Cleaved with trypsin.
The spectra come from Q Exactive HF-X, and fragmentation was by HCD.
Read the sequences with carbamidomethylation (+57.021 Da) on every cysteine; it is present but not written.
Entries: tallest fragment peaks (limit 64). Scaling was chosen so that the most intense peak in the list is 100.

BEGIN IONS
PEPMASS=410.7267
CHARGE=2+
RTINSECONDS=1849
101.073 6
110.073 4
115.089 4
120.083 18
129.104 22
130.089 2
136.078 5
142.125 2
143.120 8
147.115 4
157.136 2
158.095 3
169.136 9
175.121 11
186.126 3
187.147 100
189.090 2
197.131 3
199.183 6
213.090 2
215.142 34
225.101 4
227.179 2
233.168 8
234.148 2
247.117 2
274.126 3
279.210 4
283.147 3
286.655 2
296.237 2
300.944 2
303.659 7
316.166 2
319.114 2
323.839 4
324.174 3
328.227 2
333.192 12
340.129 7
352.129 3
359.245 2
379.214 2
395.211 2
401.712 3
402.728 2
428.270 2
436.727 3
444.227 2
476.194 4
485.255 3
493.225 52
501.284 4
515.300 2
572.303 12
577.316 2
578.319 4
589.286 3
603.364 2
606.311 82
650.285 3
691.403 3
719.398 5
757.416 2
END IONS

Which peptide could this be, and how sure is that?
{"TLICGTR": 0.99}

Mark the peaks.
y(1) at 175.121, y(3) at 333.192, y(4) at 493.225, y(4)^2+ at 247.117, y(5) at 606.311, y(5)^2+ at 303.659, y(6) at 719.398, b(2) at 215.142, b(3) at 328.227, y(1)-NH3 at 158.095, y(3)-NH3 at 316.166, y(4)-NH3 at 476.194, y(5)-NH3 at 589.286, b(2)-H2O at 197.131, a(2) at 187.147, LI-CO internal at 199.183, LI internal at 227.179, IC internal at 274.126, CGT internal at 319.114

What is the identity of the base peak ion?
Assignment for m/z 187.147: a(2), i.e. the first 2 residues (TL), charge 1+, minus CO.

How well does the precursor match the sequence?
theoretical_mz=410.7209; error=+14.1 ppm.

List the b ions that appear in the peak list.
b2 and b3.

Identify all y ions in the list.
y1, y3, y4, y5 and y6.